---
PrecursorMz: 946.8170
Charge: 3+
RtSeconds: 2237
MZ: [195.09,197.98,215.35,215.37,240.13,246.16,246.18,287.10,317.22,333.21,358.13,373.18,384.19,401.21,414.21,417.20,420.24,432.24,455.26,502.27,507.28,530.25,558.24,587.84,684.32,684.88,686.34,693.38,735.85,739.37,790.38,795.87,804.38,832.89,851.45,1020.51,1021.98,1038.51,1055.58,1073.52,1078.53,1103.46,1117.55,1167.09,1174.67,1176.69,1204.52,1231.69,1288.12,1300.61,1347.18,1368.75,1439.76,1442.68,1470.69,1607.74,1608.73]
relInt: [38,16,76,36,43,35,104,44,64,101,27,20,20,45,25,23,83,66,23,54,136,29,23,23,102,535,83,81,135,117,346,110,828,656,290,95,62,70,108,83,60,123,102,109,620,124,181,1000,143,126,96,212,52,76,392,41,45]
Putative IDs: {"DGNASVRKDPSSNAAHGPLLSASVSSSVK": "90%"}
Calculated monoisotopic mass: 2837.4268 Da | Precursor mass error: +0.8 ppm | Bonds covered: 11 of 28 | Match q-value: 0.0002 | Neutral mass: 2837.429 Da
Fragment matches: y13 (1231.69), b16^2 (804.38), b17^2 (832.89), y12 (1174.67), y14^2 (684.88), b15 (1470.69), y9 (851.45), y14 (1368.75), b27-H2O^2 (1288.12), y5 (507.28), b15^2 (735.85), b16-NH3^2 (795.87), y2 (246.18), y3 (333.21), y4 (420.24), y7 (693.38), b16+i (1608.73), b3 (287.10), b16 (1607.74), int HG (195.09), b4 (358.13), y12^2 (587.84)

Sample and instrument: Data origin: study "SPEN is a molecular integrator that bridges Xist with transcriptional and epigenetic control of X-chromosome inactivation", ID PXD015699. Sample organism: Mus musculus. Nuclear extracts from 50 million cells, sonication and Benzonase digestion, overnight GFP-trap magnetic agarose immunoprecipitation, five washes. Experimental condition: material: nuclear extract; extract: GFP-trap immunoprecipitate. The digestion used trypsin. These are HCD spectra acquired on Q Exactive HF-X.